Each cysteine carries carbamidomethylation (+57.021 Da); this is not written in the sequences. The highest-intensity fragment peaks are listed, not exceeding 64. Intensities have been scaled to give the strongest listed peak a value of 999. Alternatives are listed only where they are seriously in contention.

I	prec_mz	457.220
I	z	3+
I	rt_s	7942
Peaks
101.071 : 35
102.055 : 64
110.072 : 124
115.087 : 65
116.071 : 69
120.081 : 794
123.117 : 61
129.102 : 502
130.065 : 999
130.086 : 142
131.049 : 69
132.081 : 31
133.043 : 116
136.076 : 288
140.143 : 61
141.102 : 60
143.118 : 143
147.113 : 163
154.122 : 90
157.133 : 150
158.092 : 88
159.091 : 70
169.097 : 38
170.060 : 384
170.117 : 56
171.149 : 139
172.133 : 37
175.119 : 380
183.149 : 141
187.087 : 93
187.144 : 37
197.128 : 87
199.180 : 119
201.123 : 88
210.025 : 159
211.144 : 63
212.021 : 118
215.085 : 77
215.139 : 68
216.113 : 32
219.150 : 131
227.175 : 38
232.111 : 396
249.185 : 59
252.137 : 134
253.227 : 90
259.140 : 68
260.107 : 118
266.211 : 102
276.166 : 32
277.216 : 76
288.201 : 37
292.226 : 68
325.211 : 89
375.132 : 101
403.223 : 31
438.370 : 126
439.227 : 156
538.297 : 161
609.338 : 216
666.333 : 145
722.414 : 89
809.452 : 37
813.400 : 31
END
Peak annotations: 133.043 a1 | 136.076 Y immonium | 158.092 y1-NH3 | 159.091 W immonium | 175.119 y1 | 232.111 a2 | 259.140 y2-NH3 | 260.107 b2 | 276.166 y2 | 375.132 b3 | 439.227 y3 | 538.297 y4 | 609.338 y5 | 722.414 y6 | 809.452 y7
Likeliest peptide: CVDWSIAVYTR [high]
Calculated mass: 1368.6496 Da; Intensity explained: 26%; Bond coverage: 9 of 10; Protein's organism: Homo sapiens; Measured neutral mass: 1368.638 Da

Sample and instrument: The specimen is from Homo sapiens. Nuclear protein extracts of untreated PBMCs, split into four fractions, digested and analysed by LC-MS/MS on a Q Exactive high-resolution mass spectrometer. Sample conditions: material: peripheral blood mononuclear cells; treatment: untreated control; extract: nuclear proteins; method: Q Exactive LC-MS/MS. Cleaved with trypsin. The spectra were recorded with HCD fragmentation.